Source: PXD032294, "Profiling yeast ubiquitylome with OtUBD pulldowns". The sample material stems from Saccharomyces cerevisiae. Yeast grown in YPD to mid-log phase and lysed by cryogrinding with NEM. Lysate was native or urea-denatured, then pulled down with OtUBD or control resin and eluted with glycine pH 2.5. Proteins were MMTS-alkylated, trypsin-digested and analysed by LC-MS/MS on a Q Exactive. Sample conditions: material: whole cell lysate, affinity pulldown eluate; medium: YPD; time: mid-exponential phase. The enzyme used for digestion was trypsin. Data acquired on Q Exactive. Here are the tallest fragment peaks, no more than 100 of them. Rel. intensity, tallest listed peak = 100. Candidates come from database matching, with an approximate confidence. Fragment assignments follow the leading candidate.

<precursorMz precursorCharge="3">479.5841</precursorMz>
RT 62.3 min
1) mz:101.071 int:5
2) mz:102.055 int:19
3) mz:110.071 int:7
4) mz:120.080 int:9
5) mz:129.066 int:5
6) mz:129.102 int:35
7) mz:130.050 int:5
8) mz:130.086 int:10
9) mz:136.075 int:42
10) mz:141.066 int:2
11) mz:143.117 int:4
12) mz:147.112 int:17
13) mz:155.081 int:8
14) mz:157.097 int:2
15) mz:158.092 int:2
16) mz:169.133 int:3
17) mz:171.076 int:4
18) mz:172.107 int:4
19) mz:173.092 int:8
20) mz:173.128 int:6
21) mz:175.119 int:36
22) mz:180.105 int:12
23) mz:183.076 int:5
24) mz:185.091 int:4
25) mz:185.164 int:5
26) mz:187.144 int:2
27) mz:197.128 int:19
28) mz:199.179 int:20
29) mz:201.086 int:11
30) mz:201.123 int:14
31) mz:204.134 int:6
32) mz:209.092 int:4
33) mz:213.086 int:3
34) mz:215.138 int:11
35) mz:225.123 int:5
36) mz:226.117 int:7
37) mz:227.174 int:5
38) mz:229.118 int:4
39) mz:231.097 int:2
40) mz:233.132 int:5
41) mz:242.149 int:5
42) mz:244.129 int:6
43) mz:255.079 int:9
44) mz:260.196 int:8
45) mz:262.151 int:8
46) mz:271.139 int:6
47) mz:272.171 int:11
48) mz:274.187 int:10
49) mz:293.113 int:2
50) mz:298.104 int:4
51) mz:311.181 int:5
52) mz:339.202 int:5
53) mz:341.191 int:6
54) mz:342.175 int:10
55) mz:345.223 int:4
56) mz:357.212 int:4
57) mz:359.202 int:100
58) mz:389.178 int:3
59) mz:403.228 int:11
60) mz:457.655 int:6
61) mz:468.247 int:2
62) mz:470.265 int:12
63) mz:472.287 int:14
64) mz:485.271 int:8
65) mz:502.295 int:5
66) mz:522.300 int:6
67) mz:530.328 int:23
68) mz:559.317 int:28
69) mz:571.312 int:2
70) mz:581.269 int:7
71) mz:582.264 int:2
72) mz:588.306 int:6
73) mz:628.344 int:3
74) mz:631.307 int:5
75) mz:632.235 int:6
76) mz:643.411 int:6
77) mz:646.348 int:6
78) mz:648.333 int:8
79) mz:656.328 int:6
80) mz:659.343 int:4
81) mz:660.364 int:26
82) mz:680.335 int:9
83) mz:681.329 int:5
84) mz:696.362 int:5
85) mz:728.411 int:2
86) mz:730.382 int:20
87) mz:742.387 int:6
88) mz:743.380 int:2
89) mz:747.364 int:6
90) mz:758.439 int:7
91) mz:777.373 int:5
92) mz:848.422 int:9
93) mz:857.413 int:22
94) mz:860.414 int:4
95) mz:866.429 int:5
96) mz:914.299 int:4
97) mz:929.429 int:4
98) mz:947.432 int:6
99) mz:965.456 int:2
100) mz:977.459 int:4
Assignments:
y1 +R: 175.119
y2 +S: 262.151
y3 +P: 359.202
y3^2: 180.105
y4 +I: 472.287
y5 +S: 559.317
y6 +T: 660.364
b2 +DK: 244.129
b3 +L: 357.212
b4 +Q: 485.271
b5 +Y: 648.333
b6 +E: 777.373
b8 +TS: 965.456
y1-17: 158.092
y3-18: 341.191
y3-17: 342.175
b2-18: 226.117
b3-18: 339.202
b4-17: 468.247
b5-17: 631.307
b7-18: 860.414
Imm-Q: 101.071
Imm-E: 102.055
Imm-Y: 136.075
Plausible peptides:
1) DKLQYETSIPSR - 99%
PTMs: none
Explained intensity: 40%
Organism: Saccharomyces cerevisiae
Neutral mass: 1435.730 Da
Order taken from the database: D1-K2